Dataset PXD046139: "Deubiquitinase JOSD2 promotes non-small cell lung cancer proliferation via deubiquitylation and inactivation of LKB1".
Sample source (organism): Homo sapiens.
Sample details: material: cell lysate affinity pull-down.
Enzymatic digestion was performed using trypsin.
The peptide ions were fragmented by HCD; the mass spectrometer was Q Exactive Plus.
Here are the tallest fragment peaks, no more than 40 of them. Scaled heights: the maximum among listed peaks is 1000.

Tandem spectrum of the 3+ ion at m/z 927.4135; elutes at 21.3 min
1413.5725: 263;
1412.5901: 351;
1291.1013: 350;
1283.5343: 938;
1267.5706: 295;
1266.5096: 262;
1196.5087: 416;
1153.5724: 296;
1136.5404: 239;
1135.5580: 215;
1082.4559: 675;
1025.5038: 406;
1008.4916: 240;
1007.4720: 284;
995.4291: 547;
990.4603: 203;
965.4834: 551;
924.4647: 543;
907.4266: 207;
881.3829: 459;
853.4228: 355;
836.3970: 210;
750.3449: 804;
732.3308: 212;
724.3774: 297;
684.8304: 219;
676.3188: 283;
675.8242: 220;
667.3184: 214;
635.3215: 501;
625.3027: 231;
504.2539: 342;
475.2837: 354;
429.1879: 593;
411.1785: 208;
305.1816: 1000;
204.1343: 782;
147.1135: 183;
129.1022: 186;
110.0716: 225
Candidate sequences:
1. QYHPVVEATQNTESNSNMDC(+57.02)GLTGK - 99%
Chemical formula: C113H178N34O44S2; Calculated monoisotopic mass: 2779.2178 Da; Precursor error: +0.3 ppm; Backbone bonds with an ion: 19 of 24; Source protein: Lysine-specific demethylase 9 (RSBN1, Q5VWQ0); Residues: 703-727; Taxon: Homo sapiens; Measured neutral mass: 2779.219 Da; Residues the ladder does not order: Q1-H3, P4-V5, N11-T12, G21-L22
Assigned peaks:
mz,ion
305.1816,y_3
1283.5343,y_12
750.3449,y_7
204.1343,y_2
1082.4559,y_10
429.1879,b_3
995.4291,y_9
924.4647,b_8
635.3215,y_6
881.3829,y_8
1196.5087,y_11
1025.5038,b_9
853.4228,b_7
475.2837,y_5
1412.5901,y_13
504.2539,b_9-H2O(2+)
724.3774,b_6
1153.5724,b_10
676.3188,b_12-NH3(2+)
1266.5096,y_12-NH3
1008.4916,b_9-NH3
1136.5404,b_10-NH3
625.3027,b_5
110.0716,immonium H
675.8242,b_12-H2O(2+)
684.8304,b_12(2+)
1135.5580,b_10-H2O
732.3308,y_7-H2O
836.3970,b_7-NH3
411.1785,b_3-H2O
907.4266,b_8-NH3
129.1022,y_1-H2O
147.1135,y_1